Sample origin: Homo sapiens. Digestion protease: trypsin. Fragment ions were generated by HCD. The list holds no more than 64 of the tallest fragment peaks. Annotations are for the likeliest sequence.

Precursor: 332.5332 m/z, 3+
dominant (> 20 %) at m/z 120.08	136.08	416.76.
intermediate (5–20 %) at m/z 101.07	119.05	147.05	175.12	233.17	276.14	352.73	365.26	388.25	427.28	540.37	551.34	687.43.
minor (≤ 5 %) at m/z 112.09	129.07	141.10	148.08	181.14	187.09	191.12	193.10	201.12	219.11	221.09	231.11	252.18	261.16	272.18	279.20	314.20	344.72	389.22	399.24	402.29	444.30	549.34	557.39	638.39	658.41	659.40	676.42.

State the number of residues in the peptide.
Length: 8 residues.

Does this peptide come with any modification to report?
Negative.

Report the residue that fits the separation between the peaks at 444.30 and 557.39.
The gap equals 113.09 and corresponds to leucine or isoleucine (L/I), which has a residue mass of 113.08.

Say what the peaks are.
ion	m/z
y1 +R	175.12
y3 +LR	444.30
y4 +L	557.39
y4^2	279.20
y5^2 +F	352.73
y6^2 +A	388.25
y7^2 +G	416.76
b2 +YG	221.09
y2-NH3	314.20
y3-NH3	427.28
y4-NH3	540.37
y5-NH3	687.43
a2	193.10
int. GA-CO	101.07
int. GA	129.07
int. AF-CO	191.12
int. AF	219.11
int. FL-CO	233.17
int. FL	261.16
int. GAF	276.14
int. GAFL	389.22
immonium R-NH3	112.09
immonium F	120.08
immonium Y	136.08

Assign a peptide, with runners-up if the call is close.
YGAFLLRR
Probability: 99%

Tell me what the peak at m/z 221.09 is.
m/z 221.09 is labelled b2, which refers to the first 2 residues (YG), charge 1+.